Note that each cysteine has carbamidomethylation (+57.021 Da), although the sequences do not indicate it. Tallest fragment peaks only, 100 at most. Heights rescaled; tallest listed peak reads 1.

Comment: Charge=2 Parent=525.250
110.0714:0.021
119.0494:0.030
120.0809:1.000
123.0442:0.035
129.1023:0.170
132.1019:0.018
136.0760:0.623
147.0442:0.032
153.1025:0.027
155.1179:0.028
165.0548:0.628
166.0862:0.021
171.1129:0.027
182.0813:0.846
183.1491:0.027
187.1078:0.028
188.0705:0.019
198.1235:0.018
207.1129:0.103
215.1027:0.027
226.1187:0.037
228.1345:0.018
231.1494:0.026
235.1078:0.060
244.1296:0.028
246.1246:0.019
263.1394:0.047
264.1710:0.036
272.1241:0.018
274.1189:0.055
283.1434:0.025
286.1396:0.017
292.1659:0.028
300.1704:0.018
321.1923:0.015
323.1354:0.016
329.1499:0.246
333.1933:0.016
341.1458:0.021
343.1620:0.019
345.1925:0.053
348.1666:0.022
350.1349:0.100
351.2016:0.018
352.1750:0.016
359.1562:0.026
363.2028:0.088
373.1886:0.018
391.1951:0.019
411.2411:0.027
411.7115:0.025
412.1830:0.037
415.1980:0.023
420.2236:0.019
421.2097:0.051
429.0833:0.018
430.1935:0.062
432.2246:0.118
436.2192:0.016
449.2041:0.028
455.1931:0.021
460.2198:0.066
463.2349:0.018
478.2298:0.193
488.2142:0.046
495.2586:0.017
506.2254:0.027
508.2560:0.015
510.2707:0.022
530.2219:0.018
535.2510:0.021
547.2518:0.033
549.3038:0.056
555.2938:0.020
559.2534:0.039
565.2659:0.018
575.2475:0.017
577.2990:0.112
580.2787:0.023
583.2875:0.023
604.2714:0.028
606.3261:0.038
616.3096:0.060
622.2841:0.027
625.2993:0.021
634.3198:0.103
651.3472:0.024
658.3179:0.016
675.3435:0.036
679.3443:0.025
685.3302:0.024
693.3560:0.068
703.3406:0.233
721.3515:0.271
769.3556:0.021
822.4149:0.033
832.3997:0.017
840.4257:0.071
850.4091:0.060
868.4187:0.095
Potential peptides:
1. GDVGYKTFY, 0.85
2. YVENSKFY, 0.05
Another sequence also explains some of the peaks.
Mods: none; Chemical formula: C50H68N10O15; Calculated mass: 1048.4866 Da; Cleavages seen: 4 of 8; Precursor neutral mass: 1048.485 Da; Residues the ladder does not order: G1-V3, G4-K6
Peak labels for the first candidate: 120.0809 = imm(F); 136.0760 = imm(Y); 182.0813 = y(1)+; 187.1078 = int DV-CO; 215.1027 = int DV; 244.1296 = a(3)+; 264.1710 = int YK-CO; 272.1241 = b(3)+; 292.1659 = int YK; 352.1750 = b(7)-H2O++; 412.1830 = y(3)-H2O+; 430.1935 = y(3)+; 693.3560 = a(7)+; 703.3406 = b(7)-H2O+; 721.3515 = b(7)+; 840.4257 = a(8)+; 850.4091 = b(8)-H2O+; 868.4187 = b(8)+

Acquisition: The sample under study is from Caenorhabditis elegans. Experimental condition: strain: syp-4::ha(ie29); gfp::cosa-1(meIs8); genotype: HA-tagged SYP-4, GFP-tagged COSA-1; material: meiotic nuclei from germline; time: young adult (48 hours after L1); medium: peptone-enriched nematode growth medium with E. coli OP50; treatment: bait: anti-HA antibody (SYP-4::HA); extract: anti-HA immunoprecipitation, in-gel digestion. enzyme=chymotrypsin.